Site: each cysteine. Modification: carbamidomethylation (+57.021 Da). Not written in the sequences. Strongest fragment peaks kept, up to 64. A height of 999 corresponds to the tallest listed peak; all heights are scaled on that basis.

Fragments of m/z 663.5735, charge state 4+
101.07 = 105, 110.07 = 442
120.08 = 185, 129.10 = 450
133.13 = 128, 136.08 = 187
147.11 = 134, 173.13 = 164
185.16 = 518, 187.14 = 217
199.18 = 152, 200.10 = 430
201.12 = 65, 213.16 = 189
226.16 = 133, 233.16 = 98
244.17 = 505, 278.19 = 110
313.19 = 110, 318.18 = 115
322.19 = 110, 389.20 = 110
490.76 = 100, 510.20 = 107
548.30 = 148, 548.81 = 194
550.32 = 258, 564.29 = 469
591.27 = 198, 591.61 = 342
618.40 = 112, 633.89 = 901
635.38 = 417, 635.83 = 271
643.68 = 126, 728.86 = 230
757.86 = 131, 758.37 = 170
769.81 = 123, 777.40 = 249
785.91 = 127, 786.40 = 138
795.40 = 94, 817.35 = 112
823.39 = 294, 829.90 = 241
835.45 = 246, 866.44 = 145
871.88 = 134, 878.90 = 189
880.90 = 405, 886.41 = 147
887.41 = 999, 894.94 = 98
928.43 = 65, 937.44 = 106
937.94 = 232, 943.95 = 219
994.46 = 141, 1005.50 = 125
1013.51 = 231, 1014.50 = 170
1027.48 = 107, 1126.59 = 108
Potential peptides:
1. LAHGGQVNLDMEDHRDEDFVKPK with an M+1 precursor	probable
Mods: none | Molecular formula: C113H176N34O38S | Theoretical neutral mass: 2649.2605 Da | Source protein: NSFL1 cofactor p47 (NSFL1C, Q9UNZ2) | Organism: Homo sapiens | Observed mass: 2650.265 Da (M+1 peak)
Peak assignments: 244.17 y2, 564.29 b6, 129.10 y1-H2O, 110.07 H immonium, 880.90 y14++, 823.39 y13++, 635.83 y10++, 777.40 b8, 937.94 y15++ iso1, 120.08 F immonium, 994.46 y16++, 147.11 y1, 226.16 y2-H2O, 757.86 y12++, 1005.50 b10, 618.40 y5, 322.19 b3, 389.20 b8++, 937.44 y15++, 101.07 Q immonium, 928.43 y15-H2O++

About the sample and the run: Organism(s): Homo sapiens. Conditions of this sample: strain: HCT116; material: cells; medium: SILAC RPMI 1640 with dialysed fetal bovine serum; method: triple SILAC, Q Exactive DDA Top12 proteome. Cleaved with trypsin. Fragmentation used: HCD.